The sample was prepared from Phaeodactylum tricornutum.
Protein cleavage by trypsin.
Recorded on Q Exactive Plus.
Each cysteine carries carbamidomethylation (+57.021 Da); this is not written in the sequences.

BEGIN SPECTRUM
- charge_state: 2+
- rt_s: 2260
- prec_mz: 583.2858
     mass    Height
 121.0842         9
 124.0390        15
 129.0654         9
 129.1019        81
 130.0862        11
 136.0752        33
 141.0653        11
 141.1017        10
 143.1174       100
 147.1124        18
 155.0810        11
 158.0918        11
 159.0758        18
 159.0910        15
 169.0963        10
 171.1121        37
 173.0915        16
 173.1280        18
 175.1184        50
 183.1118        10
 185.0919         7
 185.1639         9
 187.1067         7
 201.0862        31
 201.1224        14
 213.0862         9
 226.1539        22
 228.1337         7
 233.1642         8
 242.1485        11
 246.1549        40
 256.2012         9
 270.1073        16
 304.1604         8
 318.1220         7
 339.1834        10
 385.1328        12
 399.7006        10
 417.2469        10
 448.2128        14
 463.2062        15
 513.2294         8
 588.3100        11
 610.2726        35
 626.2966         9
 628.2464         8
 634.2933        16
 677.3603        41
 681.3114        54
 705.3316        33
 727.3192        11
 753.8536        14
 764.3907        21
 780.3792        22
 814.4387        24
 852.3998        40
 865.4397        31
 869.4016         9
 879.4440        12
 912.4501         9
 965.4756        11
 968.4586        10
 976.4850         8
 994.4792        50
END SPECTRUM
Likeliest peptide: AEIFACEVAR
Certainty: 99%
Chemical formula: C50H80N14O16S
Calculated monoisotopic mass: 1164.5597 Da
Organism: Phaeodactylum tricornutum
Observed mass: 1164.557 Da
Order not shown by the fragments: A1-E2, C6-V8
Ions assigned: y1 175.1184 | y2 246.1549 | y7 852.3998 | y6 705.3316 | b2 201.0862 | a2 173.0915 | y5 634.2933 | y1-NH3 158.0918 | y8 965.4756